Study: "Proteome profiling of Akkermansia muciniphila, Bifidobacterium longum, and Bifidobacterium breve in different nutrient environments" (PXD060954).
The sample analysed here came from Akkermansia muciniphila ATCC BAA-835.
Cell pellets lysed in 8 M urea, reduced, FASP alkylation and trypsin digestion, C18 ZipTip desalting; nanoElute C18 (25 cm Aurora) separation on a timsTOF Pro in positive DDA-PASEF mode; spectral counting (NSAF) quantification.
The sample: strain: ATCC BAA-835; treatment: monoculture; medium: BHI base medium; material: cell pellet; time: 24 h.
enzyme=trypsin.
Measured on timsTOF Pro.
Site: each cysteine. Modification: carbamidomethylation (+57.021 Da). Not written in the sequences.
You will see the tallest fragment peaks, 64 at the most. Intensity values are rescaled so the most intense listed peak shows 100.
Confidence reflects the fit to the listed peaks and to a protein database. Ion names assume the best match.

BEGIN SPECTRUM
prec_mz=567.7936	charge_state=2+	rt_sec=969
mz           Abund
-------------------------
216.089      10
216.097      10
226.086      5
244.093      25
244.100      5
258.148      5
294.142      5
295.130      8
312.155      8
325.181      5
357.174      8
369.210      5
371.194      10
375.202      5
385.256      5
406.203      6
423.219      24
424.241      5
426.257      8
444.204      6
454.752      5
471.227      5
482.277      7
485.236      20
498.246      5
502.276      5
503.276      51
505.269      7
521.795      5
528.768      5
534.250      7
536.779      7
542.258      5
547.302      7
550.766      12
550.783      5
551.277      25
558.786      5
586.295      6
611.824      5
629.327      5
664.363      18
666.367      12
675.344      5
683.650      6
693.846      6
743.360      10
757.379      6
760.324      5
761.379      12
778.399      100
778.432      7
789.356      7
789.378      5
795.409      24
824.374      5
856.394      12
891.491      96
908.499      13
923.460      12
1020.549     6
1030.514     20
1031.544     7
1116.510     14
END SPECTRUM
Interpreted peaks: y3 at 423.219; y4 at 551.277; y5 at 664.363; y6 at 778.399; y7 at 891.491; y8 at 1020.549; b2 at 244.093; b3 at 357.174; b4 at 471.227; y3-NH3 at 406.203; y4-NH3 at 534.250; y6-NH3 at 761.379; b2-H2O at 226.086; b7-NH3 at 824.374; a2 at 216.097; parent-H2O++ at 558.786; int(LQE) at 371.194; int(NLQE) at 485.236
Top candidate: NEINLQEFK - almost certain
Modifications: none
Monoisotopic mass: 1133.5717 Da
Bonds covered: 6 of 8
From protein: Small ribosomal subunit protein uS15 (rpsO, B2UNB0)
Protein's organism: Akkermansia muciniphila
Termini: one end was not made by the enzyme
Order not fixed by the main ion series: E7-K9